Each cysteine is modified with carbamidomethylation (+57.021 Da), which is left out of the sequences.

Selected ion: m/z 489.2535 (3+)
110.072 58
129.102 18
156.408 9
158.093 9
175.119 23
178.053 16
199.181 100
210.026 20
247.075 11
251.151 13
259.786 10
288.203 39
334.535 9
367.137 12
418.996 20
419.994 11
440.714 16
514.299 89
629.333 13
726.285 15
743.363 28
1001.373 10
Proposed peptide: LIMDLHNDPELR
Match confidence: secure, 99%
Modified residues: none
Elemental formula: C63H104N18O20S
Error: -0.6 ppm
Intensity explained: 75%
Bond coverage: 6 of 11
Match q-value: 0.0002
Source protein: Uncharacterized protein (LtaPh_3315600, A0A640KQV2)
Taxon: Leishmania tarentolae
Measured neutral mass: 1464.739 Da
Stretches of unproven order: L1-L5, P9-E10
Annotation: imm H 110.072 | y1-NH3 158.093 | y1 175.119 | a2 199.181 | internal MD 247.075 | internal LH 251.151 | y2 288.203 | internal HND 367.137 | y7(2+) 440.714 | y4 514.299 | y5 629.333 | y6 743.363

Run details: Organisms in this study: Leishmania tarentolae and Trypanosoma cruzi cruzi. enzyme=trypsin. MS used: Q Exactive.